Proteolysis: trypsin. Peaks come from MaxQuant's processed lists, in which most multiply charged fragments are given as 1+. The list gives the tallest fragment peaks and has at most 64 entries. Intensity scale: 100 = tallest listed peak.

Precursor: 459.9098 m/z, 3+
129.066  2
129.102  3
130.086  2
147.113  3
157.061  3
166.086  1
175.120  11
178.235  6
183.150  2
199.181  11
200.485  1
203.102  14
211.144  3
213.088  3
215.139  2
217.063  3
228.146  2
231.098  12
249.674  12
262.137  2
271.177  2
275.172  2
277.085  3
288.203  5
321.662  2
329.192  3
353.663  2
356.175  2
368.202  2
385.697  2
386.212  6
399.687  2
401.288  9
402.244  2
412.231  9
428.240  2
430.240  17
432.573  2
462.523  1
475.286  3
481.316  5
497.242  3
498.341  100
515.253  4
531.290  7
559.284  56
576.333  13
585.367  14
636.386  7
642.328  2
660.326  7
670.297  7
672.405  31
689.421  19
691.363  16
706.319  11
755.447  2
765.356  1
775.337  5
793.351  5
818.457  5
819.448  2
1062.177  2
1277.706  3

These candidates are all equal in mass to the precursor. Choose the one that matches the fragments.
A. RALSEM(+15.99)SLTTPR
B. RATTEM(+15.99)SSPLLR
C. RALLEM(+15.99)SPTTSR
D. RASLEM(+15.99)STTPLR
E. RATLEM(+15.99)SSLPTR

Option: B; peptide: RATTEM(+15.99)SSPLLR.

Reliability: 0.99
Fragment matches: y1 = 175.120, y2 = 288.203, y3 = 401.288, y4 = 498.341, y4 2+ = 249.674, y5 = 585.367, y6 = 672.405, b2 = 228.146, b3 = 329.192, b4 = 430.240, b5 = 559.284, b6 = 706.319, b6 2+ = 353.663, b7 = 793.351, y2-NH3 = 271.177, y4-NH3 = 481.316, y7-CH4SO = 755.447, b4-H2O = 412.231, b7-H2O = 775.337, a4 = 402.244, a5 = 531.290, a7 = 765.356, internal PL-CO = 183.150, internal TT = 203.102, internal PL = 211.144, internal TE-H2O = 213.088, internal TE = 231.098, internal EM(+15.99) = 277.085